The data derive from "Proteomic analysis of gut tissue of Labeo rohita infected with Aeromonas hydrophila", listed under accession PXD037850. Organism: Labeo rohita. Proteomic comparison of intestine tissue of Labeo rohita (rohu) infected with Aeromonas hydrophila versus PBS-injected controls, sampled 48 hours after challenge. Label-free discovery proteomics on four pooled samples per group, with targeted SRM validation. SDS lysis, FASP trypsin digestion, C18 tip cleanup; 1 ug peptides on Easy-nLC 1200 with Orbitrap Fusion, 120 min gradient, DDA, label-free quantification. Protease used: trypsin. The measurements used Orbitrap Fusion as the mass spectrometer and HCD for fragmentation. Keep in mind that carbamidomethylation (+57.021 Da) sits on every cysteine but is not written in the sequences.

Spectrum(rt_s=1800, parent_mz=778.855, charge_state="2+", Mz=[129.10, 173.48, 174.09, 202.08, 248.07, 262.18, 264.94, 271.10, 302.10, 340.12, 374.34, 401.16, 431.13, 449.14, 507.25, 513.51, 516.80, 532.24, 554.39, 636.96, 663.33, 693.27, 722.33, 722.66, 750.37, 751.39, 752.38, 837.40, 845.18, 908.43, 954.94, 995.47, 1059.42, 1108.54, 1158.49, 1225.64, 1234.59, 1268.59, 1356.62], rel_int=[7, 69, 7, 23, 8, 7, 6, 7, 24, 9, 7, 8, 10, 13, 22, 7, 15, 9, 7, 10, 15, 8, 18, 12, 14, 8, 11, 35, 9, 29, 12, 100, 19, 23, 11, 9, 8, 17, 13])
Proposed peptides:
1) NSSCISASSGVSSASR 99%
Formula: C58H101N21O27S
Source protein: Lamin-A (H4Q32_017489, A0ABQ8LZW0)
Order taken from the database: N1-S2, G10-V11, S12-R16
Annotation: a2 at 174.09; b2 at 202.08; int. SC at 248.07; b3-18 at 271.10; b4-18 at 431.13; b4 at 449.14; y5 at 507.25; y7 at 663.33; y8 at 750.37; y9 at 837.40; y10 at 908.43; y11 at 995.47; y12 at 1108.54; y13 at 1268.59